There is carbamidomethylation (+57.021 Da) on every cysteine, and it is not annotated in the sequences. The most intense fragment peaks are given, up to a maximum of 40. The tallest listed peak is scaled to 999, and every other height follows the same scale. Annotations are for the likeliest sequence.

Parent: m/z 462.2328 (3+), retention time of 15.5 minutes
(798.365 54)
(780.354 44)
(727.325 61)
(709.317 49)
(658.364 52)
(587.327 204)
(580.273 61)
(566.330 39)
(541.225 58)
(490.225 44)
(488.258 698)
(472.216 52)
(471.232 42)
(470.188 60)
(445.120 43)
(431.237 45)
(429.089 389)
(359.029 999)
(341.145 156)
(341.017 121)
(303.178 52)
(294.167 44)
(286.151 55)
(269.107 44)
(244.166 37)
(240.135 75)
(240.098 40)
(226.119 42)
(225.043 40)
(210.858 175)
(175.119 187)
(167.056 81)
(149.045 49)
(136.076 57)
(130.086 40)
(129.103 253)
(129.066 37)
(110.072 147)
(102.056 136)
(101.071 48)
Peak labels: 175.119 y1 | 303.178 y2 | 431.237 y3 | 488.258 y4 | 587.327 y5 | 294.167 y5^2+ | 658.364 y6 | 727.325 b7 | 798.365 b8 | 286.151 y2-NH3 | 471.232 y4-NH3 | 240.135 b2-H2O | 580.273 b6-H2O | 709.317 b7-H2O | 780.354 b8-H2O | 102.056 a1 | 226.119 int PAG | 341.145 int PAGD | 470.188 int PAGDE | 541.225 int PAGDEA | 101.071 imm Q
Likeliest peptide: EKPAGDEAVGQQR
Assignment confidence: confident
Close rivals: none
Modifications: none; Molecular formula: C56H93N19O22; Precursor mass error: +1.7 ppm; Intensity explained: 45%; Bonds covered: 6 of 12

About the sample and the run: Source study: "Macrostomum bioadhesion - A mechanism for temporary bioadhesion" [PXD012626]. The sample material stems from Macrostomum lignano. Conditions of this sample: strain: DV1; material: tail tissue; extract: deglycosylated. The digest was prepared with trypsin. Acquisition: HCD on Q Exactive.